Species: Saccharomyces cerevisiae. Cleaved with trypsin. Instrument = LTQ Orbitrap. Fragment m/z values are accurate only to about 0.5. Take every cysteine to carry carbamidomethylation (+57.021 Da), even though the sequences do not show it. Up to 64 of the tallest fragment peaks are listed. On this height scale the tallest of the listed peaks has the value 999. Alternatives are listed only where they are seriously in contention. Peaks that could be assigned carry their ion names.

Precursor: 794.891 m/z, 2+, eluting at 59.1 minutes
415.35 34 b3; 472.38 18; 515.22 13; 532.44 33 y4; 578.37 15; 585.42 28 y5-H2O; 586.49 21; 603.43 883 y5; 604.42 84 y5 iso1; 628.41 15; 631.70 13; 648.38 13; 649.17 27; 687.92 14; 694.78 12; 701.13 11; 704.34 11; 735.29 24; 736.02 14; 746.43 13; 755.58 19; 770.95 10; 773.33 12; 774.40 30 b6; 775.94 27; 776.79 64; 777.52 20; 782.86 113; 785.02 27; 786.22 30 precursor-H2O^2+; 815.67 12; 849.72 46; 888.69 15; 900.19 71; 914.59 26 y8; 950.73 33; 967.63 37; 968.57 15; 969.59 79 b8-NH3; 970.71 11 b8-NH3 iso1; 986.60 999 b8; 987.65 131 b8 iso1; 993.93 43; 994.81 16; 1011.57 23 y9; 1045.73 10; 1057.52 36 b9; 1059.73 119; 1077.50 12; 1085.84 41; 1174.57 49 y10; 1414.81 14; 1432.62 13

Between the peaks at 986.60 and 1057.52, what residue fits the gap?
The gap amounts to 70.92; the matching residue is alanine (A) at residue mass 71.04.

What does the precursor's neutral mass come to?
By the relation M = (m/z − 1.00728) × 2, M is 1587.767 Da.

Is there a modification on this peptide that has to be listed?
No modification to report.

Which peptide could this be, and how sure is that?
* REEYPVPDAPPYR, probability 0.99